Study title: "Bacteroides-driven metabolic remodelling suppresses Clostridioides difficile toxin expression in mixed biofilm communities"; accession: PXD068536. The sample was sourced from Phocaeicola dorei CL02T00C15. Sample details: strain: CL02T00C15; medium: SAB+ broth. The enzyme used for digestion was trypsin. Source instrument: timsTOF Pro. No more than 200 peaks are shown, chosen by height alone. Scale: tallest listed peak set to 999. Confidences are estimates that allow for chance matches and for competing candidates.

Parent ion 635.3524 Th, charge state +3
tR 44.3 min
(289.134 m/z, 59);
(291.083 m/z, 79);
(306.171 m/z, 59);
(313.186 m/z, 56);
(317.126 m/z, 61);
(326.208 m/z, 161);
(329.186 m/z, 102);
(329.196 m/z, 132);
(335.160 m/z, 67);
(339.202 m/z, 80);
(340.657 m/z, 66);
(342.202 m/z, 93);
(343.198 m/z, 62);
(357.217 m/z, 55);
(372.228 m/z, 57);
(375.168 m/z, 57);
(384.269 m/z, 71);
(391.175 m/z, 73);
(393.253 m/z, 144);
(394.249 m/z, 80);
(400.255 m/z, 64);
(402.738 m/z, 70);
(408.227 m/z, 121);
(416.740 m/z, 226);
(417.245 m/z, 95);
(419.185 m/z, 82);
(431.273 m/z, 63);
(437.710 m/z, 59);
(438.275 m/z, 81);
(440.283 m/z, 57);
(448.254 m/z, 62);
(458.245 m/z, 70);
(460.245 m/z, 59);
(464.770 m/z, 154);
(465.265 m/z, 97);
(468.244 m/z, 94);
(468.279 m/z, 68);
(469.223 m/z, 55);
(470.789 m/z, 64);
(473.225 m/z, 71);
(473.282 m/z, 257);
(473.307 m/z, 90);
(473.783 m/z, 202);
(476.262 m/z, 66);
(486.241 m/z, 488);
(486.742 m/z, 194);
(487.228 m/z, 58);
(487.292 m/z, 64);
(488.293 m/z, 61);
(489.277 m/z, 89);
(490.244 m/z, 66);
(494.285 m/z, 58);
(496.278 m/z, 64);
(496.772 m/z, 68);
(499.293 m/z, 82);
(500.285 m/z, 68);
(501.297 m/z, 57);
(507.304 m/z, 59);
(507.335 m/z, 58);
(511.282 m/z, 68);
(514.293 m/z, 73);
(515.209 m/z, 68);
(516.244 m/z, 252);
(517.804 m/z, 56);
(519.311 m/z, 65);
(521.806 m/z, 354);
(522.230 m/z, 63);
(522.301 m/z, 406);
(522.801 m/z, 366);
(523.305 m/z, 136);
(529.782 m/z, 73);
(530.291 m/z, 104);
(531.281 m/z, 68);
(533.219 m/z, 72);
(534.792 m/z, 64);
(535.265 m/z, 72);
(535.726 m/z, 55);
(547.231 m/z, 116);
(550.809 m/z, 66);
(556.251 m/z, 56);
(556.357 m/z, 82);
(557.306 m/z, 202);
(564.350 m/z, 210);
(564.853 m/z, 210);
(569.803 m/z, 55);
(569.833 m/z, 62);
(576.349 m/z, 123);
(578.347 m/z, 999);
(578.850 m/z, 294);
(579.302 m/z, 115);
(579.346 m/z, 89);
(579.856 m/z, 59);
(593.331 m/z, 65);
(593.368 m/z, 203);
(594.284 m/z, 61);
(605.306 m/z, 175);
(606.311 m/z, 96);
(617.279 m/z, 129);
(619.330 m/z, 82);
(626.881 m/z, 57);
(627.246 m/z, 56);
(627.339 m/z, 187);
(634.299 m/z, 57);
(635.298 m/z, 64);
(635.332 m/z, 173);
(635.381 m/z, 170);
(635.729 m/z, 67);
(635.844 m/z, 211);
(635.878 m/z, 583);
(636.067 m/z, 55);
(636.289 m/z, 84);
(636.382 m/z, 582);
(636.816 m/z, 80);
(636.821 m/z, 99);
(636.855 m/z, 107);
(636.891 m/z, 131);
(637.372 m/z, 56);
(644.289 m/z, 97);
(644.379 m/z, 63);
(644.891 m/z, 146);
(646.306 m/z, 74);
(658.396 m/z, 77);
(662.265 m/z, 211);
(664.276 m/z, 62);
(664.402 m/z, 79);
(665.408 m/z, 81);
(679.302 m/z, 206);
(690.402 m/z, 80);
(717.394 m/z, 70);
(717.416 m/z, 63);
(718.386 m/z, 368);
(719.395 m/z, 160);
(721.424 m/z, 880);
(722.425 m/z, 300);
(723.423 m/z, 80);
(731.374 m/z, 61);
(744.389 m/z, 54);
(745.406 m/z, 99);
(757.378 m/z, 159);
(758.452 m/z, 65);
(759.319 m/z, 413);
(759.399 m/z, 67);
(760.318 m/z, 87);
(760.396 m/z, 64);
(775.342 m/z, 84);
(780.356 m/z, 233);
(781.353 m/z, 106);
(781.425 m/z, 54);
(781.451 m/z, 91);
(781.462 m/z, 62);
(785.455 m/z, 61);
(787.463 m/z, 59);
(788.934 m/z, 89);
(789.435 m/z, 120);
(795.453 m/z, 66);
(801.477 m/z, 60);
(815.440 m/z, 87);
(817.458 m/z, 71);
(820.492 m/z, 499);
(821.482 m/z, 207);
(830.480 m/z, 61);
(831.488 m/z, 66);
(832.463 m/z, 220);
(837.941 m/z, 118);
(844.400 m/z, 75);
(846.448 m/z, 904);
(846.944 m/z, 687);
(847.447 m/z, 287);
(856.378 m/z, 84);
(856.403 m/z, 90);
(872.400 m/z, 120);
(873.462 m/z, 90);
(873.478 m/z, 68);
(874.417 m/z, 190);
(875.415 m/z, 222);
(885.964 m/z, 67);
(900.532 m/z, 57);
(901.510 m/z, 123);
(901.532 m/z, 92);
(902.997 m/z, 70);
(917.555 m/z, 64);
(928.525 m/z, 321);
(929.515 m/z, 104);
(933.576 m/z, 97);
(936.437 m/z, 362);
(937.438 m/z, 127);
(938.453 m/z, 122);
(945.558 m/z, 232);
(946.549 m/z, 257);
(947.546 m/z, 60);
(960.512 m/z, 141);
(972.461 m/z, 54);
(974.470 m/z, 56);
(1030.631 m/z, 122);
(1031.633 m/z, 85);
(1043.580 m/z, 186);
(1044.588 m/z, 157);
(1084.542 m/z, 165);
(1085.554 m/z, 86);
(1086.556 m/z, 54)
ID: VIDSSDKEPIVGASIFVK 0.99
Mods: none; Chemical formula: C86H142N20O28; Calculated monoisotopic mass: 1903.0302 Da; Precursor error: +2.7 ppm; Intensity explained: 24%; Backbone bonds with an ion: 11 of 17; Observed mass: 1903.035 Da
Explained peaks:
393.253,y3 +FVK
593.368,y5 +SI
664.402,y6 +A
721.424,y7 +G
820.492,y8 +V
933.576,y9 +I
1030.631,y10 +P
788.934,y15++
846.448,y16++ +D
902.997,y17++ +I
617.279,b6
874.417,b8 +KE
437.710,b8++
486.241,b9++ +P
1084.542,b10 +I
507.304,y10-NH3++
837.941,y16-NH3++
856.403,b8-H2O
438.275,internal-PIVGA
468.279,internal-KEPI
486.742,b9++ isotope
722.425,y7 isotope
723.423,y7 2nd isotope
789.435,y15++ isotope
846.944,y16++ isotope
847.447,y16++ 2nd isotope
1031.633,y10 isotope
1085.554,b10 isotope
1086.556,b10 2nd isotope
Likely also present: WFGVTYPEDR, 2+, precursor 635.30. Ions: b3 391.175, b4 490.244, y4 516.244, y5 679.302, y6 780.356, y8 936.437